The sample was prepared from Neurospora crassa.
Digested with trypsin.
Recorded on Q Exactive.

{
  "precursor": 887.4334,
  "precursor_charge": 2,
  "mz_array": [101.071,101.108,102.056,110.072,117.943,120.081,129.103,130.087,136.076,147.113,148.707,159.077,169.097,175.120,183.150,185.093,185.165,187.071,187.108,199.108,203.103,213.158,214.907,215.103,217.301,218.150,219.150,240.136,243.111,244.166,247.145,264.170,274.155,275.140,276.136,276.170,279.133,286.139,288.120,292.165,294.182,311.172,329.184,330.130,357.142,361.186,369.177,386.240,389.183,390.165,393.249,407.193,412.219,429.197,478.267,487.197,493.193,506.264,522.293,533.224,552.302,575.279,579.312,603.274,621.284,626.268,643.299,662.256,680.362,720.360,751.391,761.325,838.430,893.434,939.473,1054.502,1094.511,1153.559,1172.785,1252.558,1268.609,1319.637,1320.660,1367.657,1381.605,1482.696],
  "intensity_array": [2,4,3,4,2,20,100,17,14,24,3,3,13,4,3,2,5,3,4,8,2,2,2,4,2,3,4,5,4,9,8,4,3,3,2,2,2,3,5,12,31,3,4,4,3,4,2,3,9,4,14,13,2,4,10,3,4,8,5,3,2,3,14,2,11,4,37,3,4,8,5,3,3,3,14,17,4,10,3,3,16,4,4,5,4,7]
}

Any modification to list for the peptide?
No, there is none to report.

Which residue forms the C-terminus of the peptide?
Lysine (K)

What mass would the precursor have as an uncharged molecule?
M = (m/z − 1.00728) × 2 = 1772.852 Da.

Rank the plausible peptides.
KYDVDVDTSATGEVFK
Reliability: 99%

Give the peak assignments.
147.113 y1, 294.182 y2, 393.249 y3, 522.293 y4, 579.312 y5, 680.362 y6, 751.391 y7, 838.430 y8, 939.473 y9, 1054.502 y10, 1153.559 y11, 1268.609 y12, 1367.657 y13, 1482.696 y14, 292.165 b2, 407.193 b3, 506.264 b4, 621.284 b5, 720.360 b6, 1094.511 b10, 1252.558 b12, 1381.605 b13, 129.103 y1-H2O, 130.087 y1-NH3, 276.170 y2-H2O, 274.155 b2-H2O, 275.140 b2-NH3, 389.183 b3-H2O, 390.165 b3-NH3, 603.274 b5-H2O, 101.108 a1, 264.170 a2, 478.267 a4, 159.077 int SA, 187.071 int GE, 187.108 int DV-CO, 215.103 int DV, 219.150 int VF-CO, 247.145 int VF, 286.139 int GEV, 288.120 int TGE, 330.130 int DVD, 429.197 int DVDV, 493.193 int YDVD, 102.056 imm E, 120.081 imm F, 136.076 imm Y